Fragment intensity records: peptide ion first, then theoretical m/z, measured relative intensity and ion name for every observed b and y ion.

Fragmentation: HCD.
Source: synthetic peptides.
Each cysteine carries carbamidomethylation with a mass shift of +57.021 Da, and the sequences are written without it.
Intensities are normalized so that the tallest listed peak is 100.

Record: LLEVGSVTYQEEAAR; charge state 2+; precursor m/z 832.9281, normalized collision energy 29
1. 175.119,23 <y1>
2. 227.175,50 <b2>
3. 356.218,46 <b3>
4. 703.337,21 <y6>
5. 967.448,40 <y8>
6. 1066.516,34 <y9>
7. 1210.570,100 <y11>
8. 1309.638,18 <y12>

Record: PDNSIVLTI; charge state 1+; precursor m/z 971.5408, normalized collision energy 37
1. 213.087,56 <b2>
2. 233.150,4 <y2>
3. 327.130,87 <b3>
4. 414.162,100 <b4>
5. 527.246,23 <b5>
6. 626.314,6 <b6>

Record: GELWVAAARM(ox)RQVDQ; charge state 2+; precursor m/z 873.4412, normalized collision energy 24
1. 147.076,1 <y1>
2. 262.103,1 <y2>
3. 486.235,1 <b4>
4. 585.303,1 <b5>
5. 629.330,2 <b11++>
6. 693.359,2 <b12++>
7. 727.377,2 <b7>
8. 742.893,2 <b13++>
9. 780.409,11 <y13++>
10. 798.414,2 <b8>
11. 800.407,100 <b14++>

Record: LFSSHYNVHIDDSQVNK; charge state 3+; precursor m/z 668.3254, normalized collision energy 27
1. 147.113,11 <y1>
2. 261.156,52 <y2>
3. 261.160,52 <b2>
4. 348.192,6 <b3>
5. 360.224,7 <y3>
6. 459.730,1 <y8++>
7. 488.283,1 <y4>
8. 528.259,15 <y9++>
9. 543.262,33 <b9++>
10. 572.283,4 <b5>
11. 575.315,14 <y5>
12. 577.794,3 <y10++>
13. 599.804,9 <b10++>
14. 634.815,5 <y11++>
15. 657.317,9 <b11++>
16. 690.342,9 <y6>
17. 714.831,8 <b12++>
18. 716.347,21 <y12++>
19. 735.346,3 <b6>
20. 758.347,6 <b13++>
21. 784.876,20 <y13++>
22. 805.369,32 <y7>
23. 822.376,18 <b14++>
24. 828.392,16 <y14++>
25. 849.389,6 <b7>
26. 871.908,100 <y15++>
27. 871.910,100 <b15++>
28. 918.453,25 <y8>
29. 928.932,5 <b16++>
30. 945.442,13 <y16++>
31. 948.457,16 <b8>
32. 1055.512,9 <y9>
33. 1085.516,4 <b9>
34. 1154.580,1 <y10>
35. 1198.600,1 <b10>
36. 1268.623,3 <y11>
37. 1431.686,2 <y12>

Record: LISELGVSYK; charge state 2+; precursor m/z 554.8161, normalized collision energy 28
1. 147.113,3 <y1>
2. 227.175,30 <b2>
3. 310.176,2 <y2>
4. 314.207,3 <b3>
5. 397.208,6 <y3>
6. 398.216,1 <y7++>
7. 441.732,2 <y8++>
8. 443.250,4 <b4>
9. 496.277,2 <y4>
10. 498.274,3 <y9++>
11. 553.298,12 <y5>
12. 556.334,1 <b5>
13. 666.382,9 <y6>
14. 712.424,1 <b7>
15. 795.425,5 <y7>
16. 882.457,100 <y8>
17. 995.541,6 <y9>

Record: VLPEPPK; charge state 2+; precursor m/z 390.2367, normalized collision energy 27
1. 147.113,3 <y1>
2. 213.160,19 <b2>
3. 244.166,6 <y2>
4. 284.160,50 <y5++>
5. 340.703,2 <y6++>
6. 341.218,100 <y3>
7. 470.261,3 <y4>
8. 567.314,54 <y5>
9. 680.398,2 <y6>

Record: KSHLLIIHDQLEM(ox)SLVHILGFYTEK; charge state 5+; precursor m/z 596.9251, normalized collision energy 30
1. 147.113,40 <y1>
2. 177.100,8 <b3++>
3. 276.155,16 <y2>
4. 290.184,11 <b5++>
5. 353.193,28 <b3>
6. 377.203,43 <y3>
7. 395.896,45 <b10+++>
8. 466.277,25 <b4>
9. 476.605,16 <b12+++>
10. 485.766,9 <y8++>
11. 518.606,10 <y13+++>
12. 529.311,32 <b9++>
13. 540.266,36 <y4>
14. 554.295,41 <y9++>
15. 579.361,18 <b5>
16. 592.322,9 <b15+++>
17. 593.341,100 <b10++>
18. 603.830,35 <y10++>
19. 649.883,38 <b11++>
20. 660.372,22 <y11++>
21. 671.031,31 <b17+++>
22. 692.445,11 <b6>
23. 703.888,67 <y12++>
24. 714.404,51 <b12++>
25. 726.030,12 <y18+++>
26. 744.356,73 <y6>
27. 763.724,12 <y19+++>
28. 765.428,25 <b20+++>
29. 777.405,74 <y13++>
30. 801.419,17 <y20+++>
31. 831.438,15 <b14++>
32. 841.927,23 <y14++>
33. 857.440,80 <y7>
34. 937.514,10 <b16++>
35. 970.524,28 <y8>
36. 1107.583,22 <y9>

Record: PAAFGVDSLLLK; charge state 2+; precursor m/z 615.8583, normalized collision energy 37
1. 147.113,44 <y1>
2. 169.097,100 <b2>
3. 240.134,94 <b3>
4. 260.197,29 <y2>
5. 373.281,20 <y3>
6. 387.203,8 <b4>
7. 444.224,8 <b5>
8. 543.293,7 <b6>
9. 573.397,12 <y5>
10. 688.424,9 <y6>
11. 745.352,8 <b8>
12. 844.514,24 <y8>
13. 991.582,12 <y9>
14. 1062.619,20 <y10>
15. 1133.656,15 <y11>

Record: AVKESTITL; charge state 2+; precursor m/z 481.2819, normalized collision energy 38
1. 132.102,72 <y1>
2. 171.113,11 <b2>
3. 233.150,100 <y2>
4. 258.145,14 <b5++>
5. 299.208,6 <b3>
6. 415.735,1 <b8++>
7. 428.250,14 <b4>
8. 515.282,9 <b5>
9. 616.330,23 <b6>
10. 729.414,7 <b7>
11. 791.451,6 <y7>

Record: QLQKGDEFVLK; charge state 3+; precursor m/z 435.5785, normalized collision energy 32
1. 147.113,100 <y1>
2. 180.136,1 <y3++>
3. 242.150,8 <b2>
4. 253.670,4 <y4++>
5. 260.197,91 <y2>
6. 278.166,1 <b5++>
7. 359.265,39 <y3>
8. 370.208,3 <b3>
9. 468.263,18 <y8++>
10. 473.735,1 <b8++>
11. 506.334,34 <y4>
12. 555.325,2 <b5>
13. 588.835,3 <y10++>
14. 635.376,17 <y5>
15. 750.403,8 <y6>
16. 799.394,3 <b7>
17. 807.425,33 <y7>
18. 935.520,8 <y8>
19. 946.463,1 <b8>

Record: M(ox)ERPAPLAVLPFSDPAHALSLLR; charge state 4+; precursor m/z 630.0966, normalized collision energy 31
1. 175.119,7 <y1>
2. 349.668,12 <b6++>
3. 405.253,6 <y7++>
4. 406.210,15 <b7++>
5. 441.729,34 <b8++>
6. 475.261,22 <y13+++>
7. 488.319,5 <y4>
8. 489.298,21 <y9++>
9. 491.263,15 <b9++>
10. 512.956,3 <y14+++>
11. 547.805,3 <b10++>
12. 590.328,14 <y11++>
13. 601.276,9 <b5>
14. 601.403,6 <y5>
15. 663.862,14 <y12++>
16. 672.440,11 <y6>
17. 712.388,100 <y13++>
18. 713.382,27 <b13++>
19. 768.930,13 <y14++>
20. 809.499,7 <y7>
21. 811.413,11 <b7>
22. 818.464,4 <y15++>
23. 880.536,3 <y8>
24. 882.450,46 <b8>
25. 977.589,29 <y9>
26. 981.519,34 <b9>
27. 1092.616,4 <y10>
28. 1094.603,8 <b10>
29. 1179.648,7 <y11>